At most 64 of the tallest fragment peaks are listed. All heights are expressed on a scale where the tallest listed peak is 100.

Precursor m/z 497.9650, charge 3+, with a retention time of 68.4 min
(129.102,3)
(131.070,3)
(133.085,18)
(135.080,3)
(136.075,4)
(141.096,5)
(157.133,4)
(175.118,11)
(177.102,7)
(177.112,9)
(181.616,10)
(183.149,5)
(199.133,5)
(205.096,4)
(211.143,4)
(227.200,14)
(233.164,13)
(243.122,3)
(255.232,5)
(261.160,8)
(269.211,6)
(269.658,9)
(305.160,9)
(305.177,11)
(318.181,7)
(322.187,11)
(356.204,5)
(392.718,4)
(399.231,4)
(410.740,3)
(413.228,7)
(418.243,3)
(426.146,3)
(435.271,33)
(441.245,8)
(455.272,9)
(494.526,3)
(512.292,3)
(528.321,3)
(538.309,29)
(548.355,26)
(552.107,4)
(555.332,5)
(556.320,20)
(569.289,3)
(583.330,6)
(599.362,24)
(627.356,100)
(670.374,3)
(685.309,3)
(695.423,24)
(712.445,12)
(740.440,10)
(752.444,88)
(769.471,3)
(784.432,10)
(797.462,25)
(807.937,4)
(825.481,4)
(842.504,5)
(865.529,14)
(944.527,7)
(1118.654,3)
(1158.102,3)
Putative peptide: (cam)-RAAVTAIGFILFR, probability 65%
Precursor neutral mass: 1490.873 Da
Ion assignments:
(129.102,3) [unknown]
(131.070,3) [unknown]
(133.085,18) [unknown]
(135.080,3) [unknown]
(136.075,4) [unknown]
(141.096,5) [unknown]
(157.133,4) [unknown]
(175.118,11) [y1]
(177.102,7) [GF-CO internal]
(177.112,9) [unknown]
(181.616,10) [unknown]
(183.149,5) [unknown]
(199.133,5) [unknown]
(205.096,4) [GF internal]
(211.143,4) [unknown]
(227.200,14) [unknown]
(233.164,13) [FI-CO internal]
(243.122,3) [unknown]
(255.232,5) [unknown]
(261.160,8) [FI internal]
(269.211,6) [unknown]
(269.658,9) [b5-H2O 2+]
(305.160,9) [y2-NH3]
(305.177,11) [b6-H2O 2+]
(318.181,7) [IGF internal]
(322.187,11) [y2]
(356.204,5) [b3]
(392.718,4) [unknown]
(399.231,4) [b8 2+]
(410.740,3) [unknown]
(413.228,7) [unknown]
(418.243,3) [y3-NH3]
(426.146,3) [unknown]
(435.271,33) [y3]
(441.245,8) [unknown]
(455.272,9) [b4]
(494.526,3) [unknown]
(512.292,3) [unknown]
(528.321,3) [a5]
(538.309,29) [b5-H2O]
(548.355,26) [y4]
(552.107,4) [unknown]
(555.332,5) [unknown]
(556.320,20) [b5]
(569.289,3) [unknown]
(583.330,6) [unknown]
(599.362,24) [a6]
(627.356,100) [b6]
(670.374,3) [unknown]
(685.309,3) [unknown]
(695.423,24) [y5]
(712.445,12) [a7]
(740.440,10) [b7]
(752.444,88) [y6]
(769.471,3) [a8]
(784.432,10) [unknown]
(797.462,25) [b8]
(807.937,4) [unknown]
(825.481,4) [unknown]
(842.504,5) [unknown]
(865.529,14) [y7]
(944.527,7) [b9]
(1118.654,3) [unknown]
(1158.102,3) [unknown]

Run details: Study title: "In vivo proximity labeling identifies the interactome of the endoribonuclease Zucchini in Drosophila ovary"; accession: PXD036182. This sample is of Drosophila melanogaster origin. The sample: material: ovary; extract: streptavidin-enriched biotinylated peptides. The digest was prepared with trypsin. Setup: Orbitrap Eclipse, HCD.